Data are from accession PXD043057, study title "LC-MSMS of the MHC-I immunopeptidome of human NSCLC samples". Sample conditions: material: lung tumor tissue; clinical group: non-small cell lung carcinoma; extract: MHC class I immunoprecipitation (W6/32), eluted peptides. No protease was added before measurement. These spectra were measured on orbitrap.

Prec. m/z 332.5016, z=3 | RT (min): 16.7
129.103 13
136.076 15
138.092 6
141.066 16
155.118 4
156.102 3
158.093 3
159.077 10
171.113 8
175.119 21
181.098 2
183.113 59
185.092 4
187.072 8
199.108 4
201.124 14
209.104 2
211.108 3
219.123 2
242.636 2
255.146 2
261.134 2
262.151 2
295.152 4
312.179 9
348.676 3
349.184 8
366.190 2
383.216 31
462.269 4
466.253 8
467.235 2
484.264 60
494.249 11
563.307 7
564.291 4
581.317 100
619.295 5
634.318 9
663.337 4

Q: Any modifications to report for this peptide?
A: No, none to report.

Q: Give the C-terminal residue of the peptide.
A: It is arginine (R).

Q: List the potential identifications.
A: EVADPTAHR (secure)

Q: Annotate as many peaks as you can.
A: 175.119 y1 | 312.179 y2 | 383.216 y3 | 484.264 y4 | 242.636 y4++ | 581.317 y5 | 348.676 y6++ | 158.093 y1-NH3 | 295.152 y2-NH3 | 366.190 y3-NH3 | 466.253 y4-H2O | 467.235 y4-NH3 | 563.307 y5-H2O | 564.291 y5-NH3 | 211.108 b2-H2O | 201.124 a2 | 159.077 internal AD-CO | 171.113 internal VA | 181.098 internal PT-H2O | 187.072 internal AD | 199.108 internal PT | 209.104 internal AH

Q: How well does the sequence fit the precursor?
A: Using the theoretical m/z of 332.5017, one obtains an error of -0.2 ppm.